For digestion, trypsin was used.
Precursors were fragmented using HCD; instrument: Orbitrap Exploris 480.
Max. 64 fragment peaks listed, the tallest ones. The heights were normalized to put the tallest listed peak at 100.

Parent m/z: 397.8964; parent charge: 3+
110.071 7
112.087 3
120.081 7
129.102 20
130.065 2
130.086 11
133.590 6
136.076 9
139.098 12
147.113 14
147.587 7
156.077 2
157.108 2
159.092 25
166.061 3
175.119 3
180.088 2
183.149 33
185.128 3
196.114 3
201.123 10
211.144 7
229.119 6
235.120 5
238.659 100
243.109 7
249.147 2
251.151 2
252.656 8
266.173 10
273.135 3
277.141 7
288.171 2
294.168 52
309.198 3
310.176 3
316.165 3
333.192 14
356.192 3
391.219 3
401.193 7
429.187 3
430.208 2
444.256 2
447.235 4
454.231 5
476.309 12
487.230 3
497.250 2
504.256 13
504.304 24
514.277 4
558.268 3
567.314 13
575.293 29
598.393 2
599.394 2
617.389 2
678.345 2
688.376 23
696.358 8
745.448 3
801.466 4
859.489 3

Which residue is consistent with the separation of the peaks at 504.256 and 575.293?
Gap of 71.037 observed, consistent with residue mass 71.037 for alanine (A).

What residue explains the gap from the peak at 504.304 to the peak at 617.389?
The residue mass of leucine or isoleucine (L/I) is 113.084, which matches the gap of 113.085.

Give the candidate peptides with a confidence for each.
RHPIIAGNWK (confidence 0.99)

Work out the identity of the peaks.
110.07  H immonium
112.09  R-NH3 immonium
129.10  y1-H2O
130.09  y1-NH3
147.11  y1
147.59  b2++
159.09  W immonium
183.15  PI-CO internal
185.13  IA internal
196.11  b3++
211.14  PI internal
235.12  HP internal
243.11  AGN internal
252.66  b4++
266.17  a2
277.14  b2-NH3
294.17  b2
309.20  b5++
316.17  y2-NH3
333.19  y2
356.19  IAGN internal
391.22  b3
429.19  AGNW internal
430.21  y3-NH3
447.24  y3
476.31  a4
487.23  y4-NH3
504.26  y4
504.30  b4
514.28  b9-H2O++
558.27  y5-NH3
575.29  y5
617.39  b5
688.38  y6
745.45  b7
801.47  y7
859.49  b8

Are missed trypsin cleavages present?
1 in total, after R1.

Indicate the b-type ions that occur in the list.
b2, b3, b4, b5, b7 and b8.

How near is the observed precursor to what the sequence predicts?
By calculation the m/z is 397.8964, which means an error of +0.1 ppm.

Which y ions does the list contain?
y1, y2, y3, y4, y5, y6 and y7.